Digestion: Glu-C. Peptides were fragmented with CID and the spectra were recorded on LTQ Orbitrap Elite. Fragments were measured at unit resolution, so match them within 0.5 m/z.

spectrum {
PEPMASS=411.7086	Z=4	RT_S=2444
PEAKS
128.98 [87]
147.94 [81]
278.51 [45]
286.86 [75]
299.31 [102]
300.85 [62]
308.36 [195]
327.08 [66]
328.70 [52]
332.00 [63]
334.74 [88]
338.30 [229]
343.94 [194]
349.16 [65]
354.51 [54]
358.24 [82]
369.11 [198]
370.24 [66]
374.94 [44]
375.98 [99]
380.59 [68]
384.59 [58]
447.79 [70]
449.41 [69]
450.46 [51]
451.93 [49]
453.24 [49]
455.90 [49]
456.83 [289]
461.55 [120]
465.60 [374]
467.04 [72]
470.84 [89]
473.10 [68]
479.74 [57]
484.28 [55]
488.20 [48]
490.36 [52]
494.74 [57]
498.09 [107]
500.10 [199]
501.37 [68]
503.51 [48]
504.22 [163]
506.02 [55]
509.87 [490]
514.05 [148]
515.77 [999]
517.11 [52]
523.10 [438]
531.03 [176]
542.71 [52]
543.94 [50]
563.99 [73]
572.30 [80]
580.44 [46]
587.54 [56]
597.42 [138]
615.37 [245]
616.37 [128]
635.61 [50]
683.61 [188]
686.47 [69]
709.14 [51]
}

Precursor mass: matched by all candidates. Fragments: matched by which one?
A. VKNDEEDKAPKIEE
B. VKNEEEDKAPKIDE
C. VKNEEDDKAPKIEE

VKNEEDDKAPKIEE, labeled C.

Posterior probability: 99%
Identified fragments:
- y9^2, 523.10
- y8^2, 465.60
- y5, 615.37
- y5^2, 308.36
- y6^2 or b9^3, 343.94
- y5-H2O, 597.42
- y5 isotope, 616.37
- b8-H2O^2, 470.84
- b6^2, 358.24
- y1, 147.94
- a5, 572.30
- y6, 686.47
- b8^2, 479.74
- b4-H2O, 453.24